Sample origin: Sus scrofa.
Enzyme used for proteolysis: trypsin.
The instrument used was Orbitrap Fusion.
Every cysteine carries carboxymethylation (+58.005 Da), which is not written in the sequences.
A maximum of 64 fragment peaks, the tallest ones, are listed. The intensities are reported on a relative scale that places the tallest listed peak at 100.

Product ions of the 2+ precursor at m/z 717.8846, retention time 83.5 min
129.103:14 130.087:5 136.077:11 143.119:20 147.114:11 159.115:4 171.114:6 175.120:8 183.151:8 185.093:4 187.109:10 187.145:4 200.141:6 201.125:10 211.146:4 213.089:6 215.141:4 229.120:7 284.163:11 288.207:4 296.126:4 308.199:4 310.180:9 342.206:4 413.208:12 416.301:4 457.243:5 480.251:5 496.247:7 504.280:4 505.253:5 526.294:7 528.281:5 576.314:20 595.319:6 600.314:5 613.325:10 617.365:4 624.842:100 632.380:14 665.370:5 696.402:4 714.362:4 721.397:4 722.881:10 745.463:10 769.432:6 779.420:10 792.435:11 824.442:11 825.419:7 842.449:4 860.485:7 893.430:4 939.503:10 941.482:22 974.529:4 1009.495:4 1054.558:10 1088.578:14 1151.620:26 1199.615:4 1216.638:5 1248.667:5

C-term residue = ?
Lysine (K)

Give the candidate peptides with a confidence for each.
VSPPIGDLQAFYK
Confidence in the match: confident

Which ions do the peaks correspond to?
- y1-H2O, 129.103
- y1-NH3, 130.087
- Y immonium, 136.077
- internal IG-CO, 143.119
- y1, 147.114
- a2, 159.115
- internal IG, 171.114
- internal PI-CO, 183.151
- internal SP, 185.093
- b2, 187.109
- internal DL-CO, 201.125
- internal PI, 211.146
- internal DL, 229.120
- b3, 284.163
- internal PPI, 308.199
- y2, 310.180
- y3, 457.243
- internal PPIGD, 480.251
- y4, 528.281
- y10++, 576.314
- y11++, 624.842
- y6, 769.432
- y8, 941.482
- y9, 1054.558
- y10, 1151.620
- y11, 1248.667

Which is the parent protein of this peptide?
Arginine--tRNA ligase, cytoplasmic (RARS1, A0A4X1U740), residues 262 to 274 (shared; other genes: 5).

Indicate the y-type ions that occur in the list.
y1, y2, y3, y4, y6, y8, y9, y10 and y11.

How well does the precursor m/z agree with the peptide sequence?
The mass error is -0.6 ppm, as the calculated m/z is 717.8850.

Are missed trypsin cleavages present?
No missed cleavages.